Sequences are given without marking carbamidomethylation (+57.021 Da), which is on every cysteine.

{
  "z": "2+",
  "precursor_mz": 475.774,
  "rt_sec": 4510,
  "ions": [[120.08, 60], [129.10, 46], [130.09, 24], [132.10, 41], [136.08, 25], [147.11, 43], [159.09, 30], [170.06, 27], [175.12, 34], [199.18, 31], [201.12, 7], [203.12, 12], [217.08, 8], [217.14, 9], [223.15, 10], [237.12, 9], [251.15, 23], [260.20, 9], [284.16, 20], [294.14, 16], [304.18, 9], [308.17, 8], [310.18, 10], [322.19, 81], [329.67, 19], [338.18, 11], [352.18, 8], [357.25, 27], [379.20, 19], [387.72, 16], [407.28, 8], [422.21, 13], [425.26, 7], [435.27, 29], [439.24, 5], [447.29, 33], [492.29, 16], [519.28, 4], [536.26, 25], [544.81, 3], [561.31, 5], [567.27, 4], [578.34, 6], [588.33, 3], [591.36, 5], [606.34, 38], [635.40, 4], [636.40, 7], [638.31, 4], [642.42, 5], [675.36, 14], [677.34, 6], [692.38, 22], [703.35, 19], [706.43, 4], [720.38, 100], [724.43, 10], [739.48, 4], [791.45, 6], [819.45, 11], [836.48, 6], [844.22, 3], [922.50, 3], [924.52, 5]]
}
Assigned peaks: b7 at 720.38 | b3 at 322.19 | y1 at 132.10 | b6 at 606.34 | b4 at 435.27 | a7 at 692.38 | b7-NH3 at 703.35 | b5 at 492.29 | HLGN internal at 422.21 | b8 at 819.45 | b3-H2O at 304.18 | HLG internal at 308.17 | a4 at 407.28 | b7-NH3²⁺ at 352.18 | a8 at 791.45 | a6 at 578.34 | b6-H2O at 588.33
Assignment: ALHLGNNVL
Estimated confidence: confident, 99%
Chemical formula: C42H71N13O12 | Calculated monoisotopic mass: 949.5345 Da | Intensity explained: 37% | Backbone bonds with an ion: 6 of 8 | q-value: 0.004 | Neutral mass: 949.533 Da | Cleavage: one end was not made by the enzyme | Order not fixed by the main ion series: A1-H3

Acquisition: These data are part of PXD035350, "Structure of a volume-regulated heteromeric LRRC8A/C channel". The study's record names Homo sapiens and Mus musculus. Enzymatic digestion was performed using trypsin. Recorded on Orbitrap Exploris 480.